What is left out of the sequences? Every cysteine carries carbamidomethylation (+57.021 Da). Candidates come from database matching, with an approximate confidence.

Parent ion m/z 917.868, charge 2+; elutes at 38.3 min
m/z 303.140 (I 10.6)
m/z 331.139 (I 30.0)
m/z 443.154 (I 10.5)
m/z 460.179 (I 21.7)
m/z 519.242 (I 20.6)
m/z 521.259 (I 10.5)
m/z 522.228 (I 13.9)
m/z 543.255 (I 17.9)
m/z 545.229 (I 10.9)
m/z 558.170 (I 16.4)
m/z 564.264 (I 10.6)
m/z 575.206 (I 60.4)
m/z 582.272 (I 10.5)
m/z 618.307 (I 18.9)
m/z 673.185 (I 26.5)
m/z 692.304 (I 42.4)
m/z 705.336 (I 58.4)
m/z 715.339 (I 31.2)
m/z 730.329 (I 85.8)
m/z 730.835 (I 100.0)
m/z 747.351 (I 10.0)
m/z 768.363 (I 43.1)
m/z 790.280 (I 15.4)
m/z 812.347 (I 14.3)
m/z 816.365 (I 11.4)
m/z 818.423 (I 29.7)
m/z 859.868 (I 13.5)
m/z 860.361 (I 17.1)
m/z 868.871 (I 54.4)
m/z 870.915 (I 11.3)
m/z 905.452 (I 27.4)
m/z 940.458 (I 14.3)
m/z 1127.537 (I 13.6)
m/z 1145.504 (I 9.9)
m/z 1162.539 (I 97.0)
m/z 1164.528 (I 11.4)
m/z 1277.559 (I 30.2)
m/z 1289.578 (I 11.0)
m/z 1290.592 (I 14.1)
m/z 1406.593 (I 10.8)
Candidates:
#1 NS(+79.97)FEDPCSLSVENEK	99%
Modified residues: phosphorylation on S2 | Chemical formula: C72H112N19O33PS | Calculated mass: 1833.7128 Da | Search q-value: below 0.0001 | Source protein: Mucin-5AC (MUC5AC, P98088) | Position in protein: 611-625 | Taxon: Homo sapiens | Precursor neutral mass: 1833.721 Da
Peak assignments: 331.139 [b(3)-H3PO4], 460.179 [b(4)-H3PO4], 519.242 [y(4)], 558.170 [b(4)], 575.206 [b(5)-H3PO4], 618.307 [y(5)], 673.185 [b(5)], 705.336 [y(6)], 818.423 [y(7)], 868.871 [prec-H3PO4(2+)], 905.452 [y(8)], 1145.504 [y(10)-NH3], 1162.539 [y(10)], 1277.559 [y(11)], 1406.593 [y(12)]

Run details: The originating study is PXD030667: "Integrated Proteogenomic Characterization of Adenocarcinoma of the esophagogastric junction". Organism of origin: Homo sapiens. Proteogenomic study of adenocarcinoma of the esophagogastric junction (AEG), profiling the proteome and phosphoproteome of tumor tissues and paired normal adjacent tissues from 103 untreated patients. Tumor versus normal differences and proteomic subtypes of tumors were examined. Protease: trypsin. Which instrument? autoflex.